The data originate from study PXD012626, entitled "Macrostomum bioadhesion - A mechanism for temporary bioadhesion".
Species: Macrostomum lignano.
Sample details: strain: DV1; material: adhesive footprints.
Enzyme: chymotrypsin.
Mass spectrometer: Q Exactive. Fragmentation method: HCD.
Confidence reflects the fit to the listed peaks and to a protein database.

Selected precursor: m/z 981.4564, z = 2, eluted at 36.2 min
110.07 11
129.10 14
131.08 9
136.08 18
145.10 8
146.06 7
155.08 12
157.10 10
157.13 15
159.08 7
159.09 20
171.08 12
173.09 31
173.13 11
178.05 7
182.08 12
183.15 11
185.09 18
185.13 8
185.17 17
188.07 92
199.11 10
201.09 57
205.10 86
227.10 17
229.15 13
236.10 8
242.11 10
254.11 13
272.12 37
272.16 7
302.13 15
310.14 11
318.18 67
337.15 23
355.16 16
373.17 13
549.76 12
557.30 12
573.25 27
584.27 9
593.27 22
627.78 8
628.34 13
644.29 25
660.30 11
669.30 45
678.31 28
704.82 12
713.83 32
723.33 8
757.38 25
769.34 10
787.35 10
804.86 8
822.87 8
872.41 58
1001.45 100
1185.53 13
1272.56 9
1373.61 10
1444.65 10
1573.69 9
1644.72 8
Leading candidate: SAIERAEDEPSSTAEALW (99%)
PTMs: none; Chemical formula: C83H128N22O33; Monoisotopic mass: 1960.9014 Da; Precursor error: -1.6 ppm; Share of listed intensity explained: 68%; Bonds covered: 15 of 17; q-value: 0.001
Fragment matches: 205.10 y1, 318.18 y2, 159.08 b2, 272.16 b3, 557.30 b5, 628.34 b6, 757.38 b7, 872.41 b8, 1001.45 b9, 549.76 b10^2+, 1185.53 b11, 593.27 b11^2+, 1272.56 b12, 1373.61 b13, 1444.65 b14, 1573.69 b15, 787.35 b15^2+, 1644.72 b16, 822.87 b16^2+, 584.27 b11-H2O^2+, 627.78 b12-H2O^2+, 678.31 b13-H2O^2+, 713.83 b14-H2O^2+, 131.08 a2, 145.10 internal TA-CO, 155.08 internal TA-H2O, 157.10 internal PS-CO, 157.13 internal AI-CO, 173.09 internal TA, 185.09 internal PS, 185.13 internal AI, 199.11 internal EP-CO, 201.09 internal AE, 227.10 internal EP, 254.11 internal PSS-H2O, 272.12 internal PSS, 302.13 internal TAE, 373.17 internal PSST, 573.25 internal PSSTAE, 159.09 imm. W